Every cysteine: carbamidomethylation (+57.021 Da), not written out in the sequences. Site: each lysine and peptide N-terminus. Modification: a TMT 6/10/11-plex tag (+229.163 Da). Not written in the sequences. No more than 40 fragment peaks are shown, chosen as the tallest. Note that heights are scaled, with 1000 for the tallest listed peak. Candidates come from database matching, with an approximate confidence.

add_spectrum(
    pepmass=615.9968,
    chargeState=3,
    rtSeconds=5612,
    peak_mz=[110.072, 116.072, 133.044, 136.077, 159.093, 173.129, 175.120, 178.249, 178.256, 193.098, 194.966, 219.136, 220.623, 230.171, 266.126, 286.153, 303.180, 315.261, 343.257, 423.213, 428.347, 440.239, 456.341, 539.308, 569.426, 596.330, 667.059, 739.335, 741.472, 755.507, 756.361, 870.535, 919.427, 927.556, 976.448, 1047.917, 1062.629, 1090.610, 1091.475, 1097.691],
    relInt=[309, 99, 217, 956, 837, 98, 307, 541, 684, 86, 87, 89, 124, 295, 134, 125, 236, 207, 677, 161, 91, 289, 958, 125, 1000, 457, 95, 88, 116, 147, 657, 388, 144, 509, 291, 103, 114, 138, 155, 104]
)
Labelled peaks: 175.12 -> y1 +R; 303.18 -> y2 +Q; 440.24 -> y3 +H; 220.62 -> y3 2+; 539.31 -> y4 +V; 596.33 -> y5 +G; 756.36 -> y6 +C; 919.43 -> y7 +Y; 976.45 -> y8 +G; 1091.48 -> y9 +D; 343.26 -> b1 +I; 456.34 -> b2 +I; 569.43 -> b3 +L; 755.51 -> b4 +W; 870.54 -> b5 +D; 927.56 -> b6 +G; 1090.61 -> b7 +Y; 286.15 -> y2-NH3; 423.21 -> y3-NH3; 739.34 -> y6-NH3; 315.26 -> a1; 428.35 -> a2; 1062.63 -> a7; 266.13 -> int. HQ; 110.07 -> imm. H; 133.04 -> imm. C(cam); 136.08 -> imm. Y; 159.09 -> imm. W; 230.17 -> cleaved tag
Match: IILWDGYCGVHQR
Confidence: 99%
Mods: only the fixed ones; Share of listed intensity explained: 83%; Bonds covered: 12 of 12; From protein: Quinolinate synthase (nadA, B8FY93); Protein's organism: Desulfitobacterium hafniense; Measured neutral mass: 1844.969 Da

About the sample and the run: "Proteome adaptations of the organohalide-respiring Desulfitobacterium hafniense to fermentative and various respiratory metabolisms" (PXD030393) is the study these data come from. Source species: Desulfitobacterium hafniense DCB-2. The sample: strain: DCB-2; material: cells; extract: OFF-Gel peptide fraction; fraction: 10. Proteins were subjected to digestion with trypsin. Mass spectrometer Orbitrap Fusion Lumos, fragmentation HCD.